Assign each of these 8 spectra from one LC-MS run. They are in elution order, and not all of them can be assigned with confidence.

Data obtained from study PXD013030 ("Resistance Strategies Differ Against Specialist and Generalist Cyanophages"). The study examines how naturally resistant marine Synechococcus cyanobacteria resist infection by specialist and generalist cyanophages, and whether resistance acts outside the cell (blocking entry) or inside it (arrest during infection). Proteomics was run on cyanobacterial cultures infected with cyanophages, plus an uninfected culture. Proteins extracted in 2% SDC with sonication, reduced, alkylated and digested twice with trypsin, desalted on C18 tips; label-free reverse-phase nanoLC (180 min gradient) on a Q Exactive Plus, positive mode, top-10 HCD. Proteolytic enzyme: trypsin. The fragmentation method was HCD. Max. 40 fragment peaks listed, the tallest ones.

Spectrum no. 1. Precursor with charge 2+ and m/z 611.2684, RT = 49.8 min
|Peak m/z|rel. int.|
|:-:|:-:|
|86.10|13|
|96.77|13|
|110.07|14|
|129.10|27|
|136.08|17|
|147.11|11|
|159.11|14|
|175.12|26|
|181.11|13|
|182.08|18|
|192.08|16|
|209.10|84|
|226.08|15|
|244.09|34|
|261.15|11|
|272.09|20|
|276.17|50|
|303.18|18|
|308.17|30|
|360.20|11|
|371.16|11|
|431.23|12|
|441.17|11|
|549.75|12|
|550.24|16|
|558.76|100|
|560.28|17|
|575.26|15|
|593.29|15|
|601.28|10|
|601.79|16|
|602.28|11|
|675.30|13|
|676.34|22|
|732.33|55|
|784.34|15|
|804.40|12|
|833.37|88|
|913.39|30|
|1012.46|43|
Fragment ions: y9 at 833.37; y8 at 732.33; y1 at 175.12; b3-H2O at 272.09; y3 at 303.18; y6 at 560.28; y7 at 675.30; y5 at 431.23; b4-H2O at 371.16; y4 at 360.20
Rank 1: S[Formyl]SSVTGDEAGAGR
How sure: doubtful
Other candidates: SS[Formyl]SVTGDEAGAGR [doubtful]; SSS[Formyl]VTGDEAGAGR [doubtful]; [Formyl]-SSSVTGDEAGAGR [doubtful]

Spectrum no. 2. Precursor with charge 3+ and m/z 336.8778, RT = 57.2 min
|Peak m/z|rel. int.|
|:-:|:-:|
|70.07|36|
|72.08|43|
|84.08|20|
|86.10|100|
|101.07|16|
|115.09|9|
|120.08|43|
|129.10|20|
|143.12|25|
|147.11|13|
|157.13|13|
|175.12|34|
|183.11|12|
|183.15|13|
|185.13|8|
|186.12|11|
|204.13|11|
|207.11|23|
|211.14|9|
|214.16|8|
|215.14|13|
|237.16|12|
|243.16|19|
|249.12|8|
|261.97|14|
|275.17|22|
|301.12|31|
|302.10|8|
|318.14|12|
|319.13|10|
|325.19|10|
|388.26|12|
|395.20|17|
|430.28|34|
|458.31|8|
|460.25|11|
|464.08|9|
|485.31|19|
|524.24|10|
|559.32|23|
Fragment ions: imm. L/I at 86.10; imm. V at 72.08; b2-H2O^2+ at 120.08; imm. P at 70.07; y3 at 275.17; y1-H2O at 129.10; imm. K-NH3 at 84.08; y5 at 485.31; y5^2+ at 243.16; a1 at 101.07; y1 at 147.11; LA-CO internal at 157.13; PL-CO internal at 183.15; y4 at 388.26; y2 at 204.13; y2-H2O at 186.12; PL internal at 211.14; LA internal at 185.13
Rank 1: [Carbamidomethyl]-AKPAVPLAGK
How sure: tentative
Other candidates: AK[Carbamidomethyl]PAVPLAGK [doubtful]

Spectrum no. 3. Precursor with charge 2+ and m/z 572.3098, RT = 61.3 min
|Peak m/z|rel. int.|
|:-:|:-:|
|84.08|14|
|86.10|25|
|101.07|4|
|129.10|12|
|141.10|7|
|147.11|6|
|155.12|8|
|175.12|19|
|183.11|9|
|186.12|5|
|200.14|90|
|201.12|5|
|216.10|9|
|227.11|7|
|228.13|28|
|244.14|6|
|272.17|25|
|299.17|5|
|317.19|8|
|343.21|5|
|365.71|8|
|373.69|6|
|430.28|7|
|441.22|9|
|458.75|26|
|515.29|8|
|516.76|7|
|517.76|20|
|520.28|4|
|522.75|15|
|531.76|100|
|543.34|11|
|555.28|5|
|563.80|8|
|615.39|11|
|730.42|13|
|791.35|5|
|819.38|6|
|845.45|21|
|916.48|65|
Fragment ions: a2 at 200.14; y8 at 916.48; b2 at 228.13; y8^2+ at 458.75; imm. L/I at 86.10; y7 at 845.45; y1 at 175.12; y6 at 730.42; y5 at 615.39; b8-NH3^2+ at 441.22; y9^2+ at 515.29; y3 at 317.19; y6^2+ at 365.71; parent-NH3^2+ at 563.80; y4 at 430.28; b3 at 299.17
Rank 1: NIADDK[Carbamidomethyl]IAAR
How sure: leaning

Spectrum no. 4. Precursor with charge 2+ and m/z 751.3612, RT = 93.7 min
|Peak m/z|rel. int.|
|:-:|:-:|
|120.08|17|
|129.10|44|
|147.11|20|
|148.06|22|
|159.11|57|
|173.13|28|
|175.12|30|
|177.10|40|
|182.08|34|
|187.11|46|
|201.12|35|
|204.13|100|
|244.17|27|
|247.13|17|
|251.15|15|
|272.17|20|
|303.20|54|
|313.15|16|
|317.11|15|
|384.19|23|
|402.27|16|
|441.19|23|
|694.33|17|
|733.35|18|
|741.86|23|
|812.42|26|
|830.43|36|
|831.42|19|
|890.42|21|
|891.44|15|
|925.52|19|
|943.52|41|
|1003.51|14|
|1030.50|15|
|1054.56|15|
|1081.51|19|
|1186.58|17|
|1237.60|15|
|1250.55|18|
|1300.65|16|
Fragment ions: a2 at 159.11; b2 at 187.11; y1 at 148.06; b10 at 1081.51; y11 at 1186.58; y2 at 247.13; b12-H2O at 1237.60
Rank 1: SVESVNSHIQSSVE
How sure: leaning

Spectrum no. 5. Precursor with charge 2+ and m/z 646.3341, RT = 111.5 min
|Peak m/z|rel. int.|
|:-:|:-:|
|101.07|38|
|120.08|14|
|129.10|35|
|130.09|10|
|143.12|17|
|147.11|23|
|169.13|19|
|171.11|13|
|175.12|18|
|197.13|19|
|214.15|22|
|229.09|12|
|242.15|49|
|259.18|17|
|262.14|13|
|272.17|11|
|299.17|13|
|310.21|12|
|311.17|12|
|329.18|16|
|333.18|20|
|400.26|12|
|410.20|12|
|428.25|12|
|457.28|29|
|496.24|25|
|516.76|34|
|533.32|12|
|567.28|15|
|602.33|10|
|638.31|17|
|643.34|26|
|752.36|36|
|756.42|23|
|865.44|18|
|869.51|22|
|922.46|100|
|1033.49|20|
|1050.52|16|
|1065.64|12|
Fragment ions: y9 at 922.46; b3 at 242.15; a2 at 101.07; y7 at 752.36; y1-H2O at 129.10; y10-H2O^2+ at 516.76; y4 at 496.24; y1 at 147.11; a3 at 214.15; y3 at 333.18; y10-NH3 at 1033.49; y8 at 865.44; y6 at 638.31; GL-CO internal at 143.12; y10 at 1050.52; y5 at 567.28; y2 at 262.14; GL internal at 171.11; GLQ internal at 299.17; b5-NH3 at 410.20; y1-NH3 at 130.09
Rank 1: AGLQGLNAAYADK
How sure: confident
Specificity: one end was not made by the enzyme

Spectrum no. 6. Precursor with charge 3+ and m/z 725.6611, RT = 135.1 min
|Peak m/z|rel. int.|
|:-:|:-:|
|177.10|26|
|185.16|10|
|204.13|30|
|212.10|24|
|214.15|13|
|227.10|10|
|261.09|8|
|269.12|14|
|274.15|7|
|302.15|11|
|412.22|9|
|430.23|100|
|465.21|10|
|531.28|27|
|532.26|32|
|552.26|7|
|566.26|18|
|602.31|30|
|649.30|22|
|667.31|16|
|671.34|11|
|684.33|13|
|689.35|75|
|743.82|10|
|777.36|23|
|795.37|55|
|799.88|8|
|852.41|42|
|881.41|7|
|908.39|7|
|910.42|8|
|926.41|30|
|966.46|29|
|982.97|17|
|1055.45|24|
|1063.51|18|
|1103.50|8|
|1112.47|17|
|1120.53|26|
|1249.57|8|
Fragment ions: y4 at 430.23; y7 at 689.35; b6 at 795.37; y8 at 852.41; y10^2+ at 532.26; y6 at 602.31; b7 at 926.41; y2 at 204.13; y9 at 966.46; y5 at 531.28; a1 at 177.10; y11 at 1120.53; PN internal at 212.10; b8 at 1055.45; b6-H2O at 777.36; b5-H2O at 649.30; y10 at 1063.51; b4 at 566.26; b9 at 1112.47; b5 at 667.31; GPN internal at 269.12; b2 at 302.15; y7-H2O at 671.34; PE internal at 227.10; b3 at 465.21; y4-H2O at 412.22; y11-NH3 at 1103.50; ME internal at 261.09; y12 at 1249.57; y11-NH3^2+ at 552.26; a2 at 274.15
Rank 1: [Carbamidomethyl]-FPYTTQMEGPNYSATPEGK
How sure: leaning

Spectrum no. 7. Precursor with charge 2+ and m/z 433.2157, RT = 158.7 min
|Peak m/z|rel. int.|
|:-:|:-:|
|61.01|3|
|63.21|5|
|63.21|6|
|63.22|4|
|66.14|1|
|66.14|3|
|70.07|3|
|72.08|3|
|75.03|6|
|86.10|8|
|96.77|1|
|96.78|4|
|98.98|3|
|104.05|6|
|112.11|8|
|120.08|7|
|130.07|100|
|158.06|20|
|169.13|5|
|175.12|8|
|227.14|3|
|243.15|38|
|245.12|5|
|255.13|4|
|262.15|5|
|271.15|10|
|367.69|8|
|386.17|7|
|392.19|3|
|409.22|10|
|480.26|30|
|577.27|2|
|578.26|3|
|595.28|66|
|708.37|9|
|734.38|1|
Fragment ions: a1 at 130.07; y5 at 595.28; a2 at 243.15; y4 at 480.26; b1 at 158.06; y3 at 409.22; b2 at 271.15; y6 at 708.37; y1 at 175.12; imm. L/I at 86.10; b3 at 386.17; imm. F at 120.08; imm. M at 104.05; y2-NH3 at 245.12; y2 at 262.15; y5-NH3 at 578.26; y3-NH3 at 392.19; y5-H2O at 577.27
Rank 1: [Delta:H(2)C(2)]-MLDAFSR
How sure: fairly confident

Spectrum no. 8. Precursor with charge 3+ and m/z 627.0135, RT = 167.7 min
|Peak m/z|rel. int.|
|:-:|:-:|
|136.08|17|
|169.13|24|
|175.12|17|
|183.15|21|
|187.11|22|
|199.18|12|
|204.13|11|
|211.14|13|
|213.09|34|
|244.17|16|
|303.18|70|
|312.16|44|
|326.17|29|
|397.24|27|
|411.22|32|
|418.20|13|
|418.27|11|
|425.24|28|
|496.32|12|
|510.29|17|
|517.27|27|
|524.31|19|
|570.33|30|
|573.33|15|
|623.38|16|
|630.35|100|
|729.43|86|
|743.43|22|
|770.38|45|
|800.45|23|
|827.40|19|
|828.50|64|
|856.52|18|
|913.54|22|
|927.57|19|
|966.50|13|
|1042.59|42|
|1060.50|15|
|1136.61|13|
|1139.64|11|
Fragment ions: none
Rank 1: no confident match